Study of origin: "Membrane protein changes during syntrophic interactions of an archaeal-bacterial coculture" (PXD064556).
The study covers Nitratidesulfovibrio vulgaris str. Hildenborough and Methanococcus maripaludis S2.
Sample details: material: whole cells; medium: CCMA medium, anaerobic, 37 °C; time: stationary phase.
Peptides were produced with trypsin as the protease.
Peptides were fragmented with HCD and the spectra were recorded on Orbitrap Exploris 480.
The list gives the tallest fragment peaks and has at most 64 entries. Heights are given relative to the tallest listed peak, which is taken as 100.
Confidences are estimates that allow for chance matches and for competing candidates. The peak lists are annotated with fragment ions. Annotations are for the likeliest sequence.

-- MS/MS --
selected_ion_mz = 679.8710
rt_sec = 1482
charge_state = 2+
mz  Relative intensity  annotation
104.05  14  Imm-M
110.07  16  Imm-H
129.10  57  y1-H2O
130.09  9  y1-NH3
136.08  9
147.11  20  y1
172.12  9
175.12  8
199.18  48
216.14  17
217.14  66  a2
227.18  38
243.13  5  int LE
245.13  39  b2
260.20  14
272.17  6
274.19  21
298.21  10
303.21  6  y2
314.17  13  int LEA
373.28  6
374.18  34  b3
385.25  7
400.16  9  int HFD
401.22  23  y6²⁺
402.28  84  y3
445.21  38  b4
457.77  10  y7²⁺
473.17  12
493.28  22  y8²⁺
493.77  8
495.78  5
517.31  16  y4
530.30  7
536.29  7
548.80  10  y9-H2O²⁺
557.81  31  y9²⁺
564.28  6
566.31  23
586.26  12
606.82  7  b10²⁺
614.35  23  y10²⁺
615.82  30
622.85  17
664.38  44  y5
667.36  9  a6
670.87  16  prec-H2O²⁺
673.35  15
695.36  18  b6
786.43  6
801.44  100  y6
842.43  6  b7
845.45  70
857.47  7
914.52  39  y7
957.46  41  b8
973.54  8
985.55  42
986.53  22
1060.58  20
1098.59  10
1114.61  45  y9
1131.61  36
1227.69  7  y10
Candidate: MLEALHFDVRK, very high
Mods: none; Calculated mass: 1357.7176 Da; Error: +7.2 ppm; Matched intensity: 61%; Backbone bonds with an ion: 10 of 10; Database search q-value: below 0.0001; Source protein: Methenyltetrahydromethanopterin cyclohydrolase (mch, Q6LY02)